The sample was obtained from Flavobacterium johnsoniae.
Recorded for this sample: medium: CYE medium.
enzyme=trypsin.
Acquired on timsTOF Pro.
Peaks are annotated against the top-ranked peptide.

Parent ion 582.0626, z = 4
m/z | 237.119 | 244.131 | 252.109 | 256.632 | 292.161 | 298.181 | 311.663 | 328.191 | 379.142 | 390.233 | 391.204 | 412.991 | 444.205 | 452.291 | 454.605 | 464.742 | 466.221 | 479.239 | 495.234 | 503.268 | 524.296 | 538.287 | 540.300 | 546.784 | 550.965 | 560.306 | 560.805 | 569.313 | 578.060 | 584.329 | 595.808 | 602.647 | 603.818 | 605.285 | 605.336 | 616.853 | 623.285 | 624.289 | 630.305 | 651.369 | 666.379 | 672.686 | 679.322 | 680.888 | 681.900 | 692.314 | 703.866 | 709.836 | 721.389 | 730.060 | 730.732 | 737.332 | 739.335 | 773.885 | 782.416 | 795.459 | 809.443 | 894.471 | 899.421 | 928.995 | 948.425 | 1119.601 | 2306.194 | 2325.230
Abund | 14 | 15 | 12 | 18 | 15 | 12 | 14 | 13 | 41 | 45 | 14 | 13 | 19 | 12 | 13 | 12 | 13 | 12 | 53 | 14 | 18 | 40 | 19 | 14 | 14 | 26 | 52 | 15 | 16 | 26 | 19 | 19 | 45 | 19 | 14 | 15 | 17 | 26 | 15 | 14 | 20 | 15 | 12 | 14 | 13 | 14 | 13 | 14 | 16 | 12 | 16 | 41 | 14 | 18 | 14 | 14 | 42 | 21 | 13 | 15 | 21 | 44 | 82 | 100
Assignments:
* 538.287 = y(4)
* 666.379 = y(5) +K
* 390.233 = y(6)^2 +L
* 1119.601 = y(9) +PQD
* 560.306 = y(9)^2
* 616.853 = y(10)^2 +I
* 680.888 = y(11)^2 +K
* 730.060 = y(19)^3
* 252.109 = b(2) +HN
* 495.234 = b(5) +GSV
* 623.285 = b(6) +Q
* 737.332 = b(7) +N
* 603.818 = b(11)^2
* 773.885 = b(14)^2 +PQD
* 894.471 = b(16)^2 +LK
* 672.686 = b(18)^3 +DL
* 503.268 = y(8)-17^2
* 379.142 = b(4)-17
* 605.285 = b(6)-18
* 948.425 = b(9)-17
* 2325.230 = prec
* 244.131 = internal GSV
Match: HNGSVQNIDKIPQDLKDLYK, 99%
Modified residues: none
Molecular formula: C102H165N29O33
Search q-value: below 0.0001
Protein match: Ribonucleoside-diphosphate reductase (SAMN05444388_11141, A0A1M5T9S9)
Species: Flavobacterium johnsoniae
Precursor neutral mass: 2324.221 Da
Residues whose order the peaks leave open: G3-V5, I8-D9, P12-D14, D17-L18, Y19-K20